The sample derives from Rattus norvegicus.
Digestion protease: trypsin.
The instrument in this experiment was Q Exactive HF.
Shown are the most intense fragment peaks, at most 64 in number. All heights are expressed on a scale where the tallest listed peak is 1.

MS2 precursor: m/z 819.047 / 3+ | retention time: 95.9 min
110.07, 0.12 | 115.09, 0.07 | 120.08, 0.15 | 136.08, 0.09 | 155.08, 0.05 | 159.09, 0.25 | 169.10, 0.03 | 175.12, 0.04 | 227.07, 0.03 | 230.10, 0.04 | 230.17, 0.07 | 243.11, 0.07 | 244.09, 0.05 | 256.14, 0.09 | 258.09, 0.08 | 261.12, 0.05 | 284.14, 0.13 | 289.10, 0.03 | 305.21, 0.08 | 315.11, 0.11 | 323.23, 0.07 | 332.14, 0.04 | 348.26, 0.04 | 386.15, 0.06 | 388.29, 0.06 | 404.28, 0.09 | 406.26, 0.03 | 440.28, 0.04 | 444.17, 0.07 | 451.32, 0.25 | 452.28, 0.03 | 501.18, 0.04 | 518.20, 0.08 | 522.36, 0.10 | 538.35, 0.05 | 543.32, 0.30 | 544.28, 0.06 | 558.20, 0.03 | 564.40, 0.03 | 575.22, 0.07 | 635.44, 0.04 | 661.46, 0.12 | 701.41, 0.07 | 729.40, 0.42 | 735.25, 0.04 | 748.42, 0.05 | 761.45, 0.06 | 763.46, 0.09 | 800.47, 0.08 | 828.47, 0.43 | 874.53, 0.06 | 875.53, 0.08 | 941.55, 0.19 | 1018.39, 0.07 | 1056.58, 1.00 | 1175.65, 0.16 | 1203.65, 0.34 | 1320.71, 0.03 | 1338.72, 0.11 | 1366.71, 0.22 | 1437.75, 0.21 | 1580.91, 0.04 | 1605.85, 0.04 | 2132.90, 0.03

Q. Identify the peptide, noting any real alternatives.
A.
1. [TMTpro]-THWVIDFYAPWC[Carbamidomethyl]GPC[Carbamidomethyl]QN | 99%

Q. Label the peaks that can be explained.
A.
- b6, 1056.58
- b4, 828.47
- b3, 729.40
- b7, 1203.65
- b2, 543.32
- Imm-W, 159.09
- b8, 1366.71
- b9, 1437.75
- b5, 941.55
- a7, 1175.65
- Imm-F, 120.08
- internal PW, 284.14
- Imm-H, 110.07
- a8, 1338.72
- internal C[Carbamidomethyl]GP, 315.11
- Imm-Y, 136.08
- internal PW-CO, 256.14
- tag ion, 305.21
- a4, 800.47
- internal PC[Carbamidomethyl], 258.09
- y4, 518.20
- y8, 1018.39
- y5, 575.22
- a3, 701.41
- y2-H2O, 243.11
- internal PWC[Carbamidomethyl], 444.17
- internal PC[Carbamidomethyl]Q, 386.15
- y2-NH3, 244.09
- internal GP, 155.08
- y2, 261.12
- y6, 735.25
- y4-NH3, 501.18
- internal PC[Carbamidomethyl]-CO, 230.10
- internal AP, 169.10
- b1, 406.26
- internal C[Carbamidomethyl]Q, 289.10
- y5-NH3, 558.20